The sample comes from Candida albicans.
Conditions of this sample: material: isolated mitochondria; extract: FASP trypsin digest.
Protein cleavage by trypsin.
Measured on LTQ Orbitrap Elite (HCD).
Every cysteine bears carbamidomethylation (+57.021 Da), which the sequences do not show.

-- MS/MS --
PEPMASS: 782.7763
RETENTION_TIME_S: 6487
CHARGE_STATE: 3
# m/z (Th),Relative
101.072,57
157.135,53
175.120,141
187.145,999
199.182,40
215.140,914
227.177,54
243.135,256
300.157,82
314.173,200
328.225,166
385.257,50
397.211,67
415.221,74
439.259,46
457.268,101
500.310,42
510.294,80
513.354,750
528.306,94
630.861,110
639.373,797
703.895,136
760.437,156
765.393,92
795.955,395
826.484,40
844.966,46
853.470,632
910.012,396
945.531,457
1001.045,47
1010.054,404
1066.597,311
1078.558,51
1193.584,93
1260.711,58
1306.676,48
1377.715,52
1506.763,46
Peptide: TLLEAIDAIEPPTRPTDKPLR (prob. 99%)
Modified residues: none
Theoretical neutral mass: 2345.2955 Da
Precursor error: +4.9 ppm
Intensity explained: 92%
Bonds covered: 13 of 20
Source protein: Elongation factor 1-alpha 1 (TEF1, P0CY35)
Protein's organism: Candida albicans
Order not fixed by the main ion series: T1-L2, P11-R14, P15-D17, P19-L20
Fragment matches: 175.120 -> y1; 187.145 -> a2; 199.182 -> internal LL-CO; 215.140 -> b2; 227.177 -> internal LL; 243.135 -> internal LE; 300.157 -> internal AID; 314.173 -> internal LEA; 328.225 -> b3; 385.257 -> y3; 439.259 -> b4-H2O; 457.268 -> b4; 500.310 -> a5; 510.294 -> b5-H2O; 513.354 -> y4; 528.306 -> b5; 630.861 -> y11-NH3++; 639.373 -> y11++; 703.895 -> y12++; 760.437 -> y13++; 795.955 -> y14++; 826.484 -> y7; 853.470 -> y15++; 910.012 -> y16++; 945.531 -> y17++; 1001.045 -> y18-H2O++; 1010.054 -> y18++; 1066.597 -> y19++; 1260.711 -> y11-NH3